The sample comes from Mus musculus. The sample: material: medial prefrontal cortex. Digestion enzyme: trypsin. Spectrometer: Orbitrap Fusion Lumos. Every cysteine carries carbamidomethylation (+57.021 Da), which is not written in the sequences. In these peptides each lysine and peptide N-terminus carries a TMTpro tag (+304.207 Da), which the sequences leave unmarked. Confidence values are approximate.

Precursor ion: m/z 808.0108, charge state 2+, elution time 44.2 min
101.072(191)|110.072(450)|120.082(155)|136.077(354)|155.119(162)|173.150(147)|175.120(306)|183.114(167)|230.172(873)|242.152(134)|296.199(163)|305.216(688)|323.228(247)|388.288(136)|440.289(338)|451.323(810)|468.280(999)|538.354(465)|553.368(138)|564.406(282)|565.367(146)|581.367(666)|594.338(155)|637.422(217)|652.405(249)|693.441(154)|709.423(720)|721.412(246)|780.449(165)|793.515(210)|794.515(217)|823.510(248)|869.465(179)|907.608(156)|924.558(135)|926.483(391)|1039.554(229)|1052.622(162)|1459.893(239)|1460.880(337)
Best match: YIQLTQLK
Estimated confidence: very high
Not ruled out: none
Mods: only the fixed ones
Formula: C63[13C]14H129N13[15N]4O19
Mass error: +4.3 ppm
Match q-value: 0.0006
Protein: Tetratricopeptide repeat protein 9B (Ttc9b, Q9D6E4)
Position in protein: 208-215
Species: Mus musculus
Matched peaks:
101.072(191) (immonium Q)|110.072(450) (?)|120.082(155) (?)|136.077(354) (immonium Y)|155.119(162) (?)|173.150(147) (?)|175.120(306) (?)|183.114(167) (?)|230.172(873) (?)|242.152(134) (?)|296.199(163) (?)|305.216(688) (intact tag)|323.228(247) (?)|388.288(136) (?)|440.289(338) (a1)|451.323(810) (y1)|468.280(999) (b1)|538.354(465) (?)|553.368(138) (a2)|564.406(282) (y2)|565.367(146) (y7-H2O^2+)|581.367(666) (b2)|594.338(155) (?)|637.422(217) (?)|652.405(249) (?)|693.441(154) (?)|709.423(720) (b3)|721.412(246) (?)|780.449(165) (?)|793.515(210) (y4)|794.515(217) (y4 13C)|823.510(248) (?)|869.465(179) (?)|907.608(156) (?)|924.558(135) (?)|926.483(391) (?)|1039.554(229) (?)|1052.622(162) (?)|1459.893(239) (?)|1460.880(337) (?)